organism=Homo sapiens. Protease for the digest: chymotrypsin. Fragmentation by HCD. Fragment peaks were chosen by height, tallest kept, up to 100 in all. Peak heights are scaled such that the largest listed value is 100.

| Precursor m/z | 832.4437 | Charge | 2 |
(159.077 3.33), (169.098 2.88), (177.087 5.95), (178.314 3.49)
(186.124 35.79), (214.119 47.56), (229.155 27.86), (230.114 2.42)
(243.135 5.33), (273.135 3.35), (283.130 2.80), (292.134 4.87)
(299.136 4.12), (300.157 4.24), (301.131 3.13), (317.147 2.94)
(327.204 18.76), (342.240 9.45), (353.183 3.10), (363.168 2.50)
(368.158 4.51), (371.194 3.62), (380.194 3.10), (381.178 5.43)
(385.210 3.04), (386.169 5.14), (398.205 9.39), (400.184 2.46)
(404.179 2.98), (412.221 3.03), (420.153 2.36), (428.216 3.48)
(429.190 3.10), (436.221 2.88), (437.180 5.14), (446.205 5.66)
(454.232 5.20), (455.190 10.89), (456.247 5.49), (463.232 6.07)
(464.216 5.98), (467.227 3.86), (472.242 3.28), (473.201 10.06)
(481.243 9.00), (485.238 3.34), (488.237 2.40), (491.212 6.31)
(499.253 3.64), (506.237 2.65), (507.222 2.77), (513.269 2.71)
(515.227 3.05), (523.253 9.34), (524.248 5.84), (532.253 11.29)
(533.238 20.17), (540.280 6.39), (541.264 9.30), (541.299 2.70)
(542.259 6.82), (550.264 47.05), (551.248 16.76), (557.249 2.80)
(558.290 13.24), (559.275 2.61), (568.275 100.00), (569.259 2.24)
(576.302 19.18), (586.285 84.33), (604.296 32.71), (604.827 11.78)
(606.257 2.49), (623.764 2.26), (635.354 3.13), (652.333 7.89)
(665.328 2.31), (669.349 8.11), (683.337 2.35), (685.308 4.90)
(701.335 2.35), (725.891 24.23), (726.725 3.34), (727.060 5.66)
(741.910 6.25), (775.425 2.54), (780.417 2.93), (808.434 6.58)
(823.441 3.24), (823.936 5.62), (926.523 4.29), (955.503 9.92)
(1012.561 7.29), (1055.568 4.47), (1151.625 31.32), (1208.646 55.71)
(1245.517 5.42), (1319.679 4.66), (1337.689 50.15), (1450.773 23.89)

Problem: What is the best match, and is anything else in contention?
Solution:
1. NVIEGPVFRPGSKTY, probability 99%

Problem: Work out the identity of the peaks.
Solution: y2 = 283.130, y6 = 652.333, y7 = 808.434, y8 = 955.503, y10 = 1151.625, y11 = 1208.646, y11(2+) = 604.827, y12 = 1337.689, y12(2+) = 669.349, y13 = 1450.773, y13(2+) = 725.891, y14(2+) = 775.425, b2 = 214.119, b3 = 327.204, b4 = 456.247, b5 = 513.269, b9 = 1012.561, b14(2+) = 741.910, y12-H2O = 1319.679, a2 = 186.124, parent-H2O(2+) = 823.441, parent-NH3(2+) = 823.936, int IEG = 300.157

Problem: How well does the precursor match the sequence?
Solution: Since the calculated m/z is 832.4438, the error works out to -0.1 ppm.

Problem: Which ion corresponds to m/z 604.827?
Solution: m/z 604.827 is labelled y11(2+), which refers to the last 11 residues (GPVFRPGSKTY), charge 2+.

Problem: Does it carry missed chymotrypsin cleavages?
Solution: Yes, 1; the enzyme did not cut after F8.

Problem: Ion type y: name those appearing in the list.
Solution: y2, y6, y7, y8, y10, y11, y12, y13 and y14.